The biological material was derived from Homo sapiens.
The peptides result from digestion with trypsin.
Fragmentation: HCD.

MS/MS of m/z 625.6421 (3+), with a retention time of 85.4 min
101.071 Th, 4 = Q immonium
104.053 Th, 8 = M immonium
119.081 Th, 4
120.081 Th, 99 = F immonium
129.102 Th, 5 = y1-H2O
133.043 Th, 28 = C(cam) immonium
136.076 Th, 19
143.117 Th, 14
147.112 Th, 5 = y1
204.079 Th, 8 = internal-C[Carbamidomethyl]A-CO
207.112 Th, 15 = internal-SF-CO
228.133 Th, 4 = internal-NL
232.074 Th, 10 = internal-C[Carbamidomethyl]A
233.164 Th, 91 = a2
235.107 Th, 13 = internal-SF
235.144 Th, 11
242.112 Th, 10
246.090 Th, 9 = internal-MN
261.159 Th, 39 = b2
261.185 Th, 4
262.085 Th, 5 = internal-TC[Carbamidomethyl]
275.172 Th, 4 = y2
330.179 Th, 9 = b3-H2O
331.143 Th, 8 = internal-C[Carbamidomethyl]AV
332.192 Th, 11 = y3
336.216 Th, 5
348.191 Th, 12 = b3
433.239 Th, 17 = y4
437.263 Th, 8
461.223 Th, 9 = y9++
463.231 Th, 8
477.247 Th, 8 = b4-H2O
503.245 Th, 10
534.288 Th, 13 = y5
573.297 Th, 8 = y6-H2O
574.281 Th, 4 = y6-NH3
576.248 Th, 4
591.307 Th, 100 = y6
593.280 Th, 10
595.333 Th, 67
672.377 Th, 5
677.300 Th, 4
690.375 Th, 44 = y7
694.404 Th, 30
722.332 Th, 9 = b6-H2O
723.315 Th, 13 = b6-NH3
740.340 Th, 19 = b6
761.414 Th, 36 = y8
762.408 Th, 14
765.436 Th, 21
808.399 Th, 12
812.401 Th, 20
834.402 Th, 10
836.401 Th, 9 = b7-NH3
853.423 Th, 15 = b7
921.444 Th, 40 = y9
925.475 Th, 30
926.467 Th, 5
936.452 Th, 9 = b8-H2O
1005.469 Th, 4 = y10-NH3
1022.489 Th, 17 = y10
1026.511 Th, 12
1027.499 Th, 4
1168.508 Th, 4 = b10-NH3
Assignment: FLSFMNLTC[Carbamidomethyl]AVGTTGQK
ID confidence: confident, 99%
Lower-ranked matches: n/a
Modified residues: carbamidomethylation on C9
Precursor error: -1.2 ppm
Explained intensity: 69%
Taxon: Homo sapiens
Precursor neutral mass: 1873.904 Da
Order taken from the database: F1-L2, F4-N6